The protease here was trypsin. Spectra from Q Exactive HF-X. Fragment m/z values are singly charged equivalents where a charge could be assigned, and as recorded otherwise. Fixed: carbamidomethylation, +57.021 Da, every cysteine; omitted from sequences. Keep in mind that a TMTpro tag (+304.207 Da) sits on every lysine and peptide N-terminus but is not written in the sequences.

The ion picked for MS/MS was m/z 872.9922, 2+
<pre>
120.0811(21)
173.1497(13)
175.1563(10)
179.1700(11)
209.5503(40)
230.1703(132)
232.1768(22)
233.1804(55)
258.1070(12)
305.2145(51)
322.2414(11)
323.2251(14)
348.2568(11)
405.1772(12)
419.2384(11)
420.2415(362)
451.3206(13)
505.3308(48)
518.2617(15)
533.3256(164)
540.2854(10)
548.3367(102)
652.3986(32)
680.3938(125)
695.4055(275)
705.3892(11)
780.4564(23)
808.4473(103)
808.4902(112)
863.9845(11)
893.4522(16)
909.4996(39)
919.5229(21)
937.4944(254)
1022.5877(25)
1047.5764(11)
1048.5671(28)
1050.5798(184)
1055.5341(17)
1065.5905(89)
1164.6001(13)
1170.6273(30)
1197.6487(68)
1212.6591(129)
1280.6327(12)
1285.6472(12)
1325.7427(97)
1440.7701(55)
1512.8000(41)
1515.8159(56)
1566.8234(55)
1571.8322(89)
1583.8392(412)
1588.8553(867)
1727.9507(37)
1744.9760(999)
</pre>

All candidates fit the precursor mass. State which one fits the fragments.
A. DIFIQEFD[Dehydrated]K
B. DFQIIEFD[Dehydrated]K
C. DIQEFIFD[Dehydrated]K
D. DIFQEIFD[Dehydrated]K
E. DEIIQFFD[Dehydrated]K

Option D, DIFQEIFD[Dehydrated]K. b and y ions that find a matching peak: 11 for A, 8 for B, 11 for C, 14 for D and 7 for E.

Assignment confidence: probable, 90%
Assignments: imm(F) 120.0811, int(QE) 258.1070, tag ion 305.2145, int(FQE) 405.1772, b1 420.2415, y1 451.3206, a2 505.3308, int(IFQE) 518.2617, b2 533.3256, y2 548.3367, a3 652.3986, b3 680.3938, y3 695.4055, a4 780.4564, b4 808.4473, y4 808.4902, p-H2O++ 863.9845, a5 909.4996, y5-H2O 919.5229, b5 937.4944, a6 1022.5877, y6-H2O 1047.5764, y6-NH3 1048.5671, b6 1050.5798, y6 1065.5905, b7 1197.6487, y7 1212.6591, y8 1325.7427, p 1744.9760